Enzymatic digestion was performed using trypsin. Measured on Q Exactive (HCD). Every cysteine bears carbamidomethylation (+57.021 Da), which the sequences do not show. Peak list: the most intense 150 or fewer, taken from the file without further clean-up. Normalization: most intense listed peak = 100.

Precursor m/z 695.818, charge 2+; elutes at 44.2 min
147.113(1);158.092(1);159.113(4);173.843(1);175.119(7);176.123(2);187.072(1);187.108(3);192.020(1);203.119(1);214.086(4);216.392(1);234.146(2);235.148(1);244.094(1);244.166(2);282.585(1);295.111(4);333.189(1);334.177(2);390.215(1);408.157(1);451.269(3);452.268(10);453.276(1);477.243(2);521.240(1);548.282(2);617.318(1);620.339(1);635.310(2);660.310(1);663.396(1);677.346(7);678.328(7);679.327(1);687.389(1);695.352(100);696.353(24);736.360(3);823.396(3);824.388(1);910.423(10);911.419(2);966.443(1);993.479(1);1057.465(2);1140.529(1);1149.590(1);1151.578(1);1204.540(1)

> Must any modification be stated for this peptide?
Yes. Reportable: oxidation on M4.

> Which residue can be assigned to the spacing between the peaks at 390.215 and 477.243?
Between the peaks lies a gap of 87.028, matching serine (S), for which the residue mass is 87.032.

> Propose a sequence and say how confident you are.
SVFM(+15.99)SSTSASGTGR
Confidence: very high

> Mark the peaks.
y1 +R 175.119; y3 +TG 333.189; y4 +G 390.215; y5 +S 477.243; y6 +A 548.282; y7 +S 635.310; y8 +T 736.360; y9 +S 823.396; y10 +S 910.423; y11 +M(+15.99) 1057.465; y12 +F 1204.540; b2 +SV 187.108; b3 +F 334.177; y1-NH3 158.092; y12-CH4SO 1140.529; a2 159.113; FM(+15.99) internal 295.111; y1 iso1 176.123; y10 iso1 911.419